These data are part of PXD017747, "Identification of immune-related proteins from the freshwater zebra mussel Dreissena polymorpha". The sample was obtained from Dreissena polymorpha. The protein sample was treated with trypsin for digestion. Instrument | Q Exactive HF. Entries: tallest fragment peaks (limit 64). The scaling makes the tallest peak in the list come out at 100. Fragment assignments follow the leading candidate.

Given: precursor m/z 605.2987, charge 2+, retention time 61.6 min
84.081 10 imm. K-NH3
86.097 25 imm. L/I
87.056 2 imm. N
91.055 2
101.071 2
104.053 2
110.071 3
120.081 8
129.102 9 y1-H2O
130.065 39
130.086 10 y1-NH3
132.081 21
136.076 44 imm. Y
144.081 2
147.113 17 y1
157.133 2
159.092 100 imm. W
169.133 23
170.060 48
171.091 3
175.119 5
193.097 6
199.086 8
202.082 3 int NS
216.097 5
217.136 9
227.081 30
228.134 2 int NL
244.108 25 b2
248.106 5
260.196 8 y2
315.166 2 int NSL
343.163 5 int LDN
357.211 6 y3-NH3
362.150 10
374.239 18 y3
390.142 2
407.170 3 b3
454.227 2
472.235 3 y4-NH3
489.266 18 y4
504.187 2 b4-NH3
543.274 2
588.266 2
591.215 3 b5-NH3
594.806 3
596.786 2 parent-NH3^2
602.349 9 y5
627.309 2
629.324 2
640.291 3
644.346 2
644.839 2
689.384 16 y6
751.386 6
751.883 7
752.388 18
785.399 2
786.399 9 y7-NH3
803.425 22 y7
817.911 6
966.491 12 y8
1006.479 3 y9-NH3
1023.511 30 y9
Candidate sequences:
1. WGYNSLDNLK (0.99)
Modified residues: none | Molecular formula: C55H80N14O17 | Calculated mass: 1208.5826 Da | Mass error: +0.2 ppm | Bond coverage: 9 of 9 | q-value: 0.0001 | From protein: Maltase (DPMN_083432, A0A9D3Y8W0) | Organism: Dreissena polymorpha | Observed mass: 1208.583 Da | Order taken from the database: none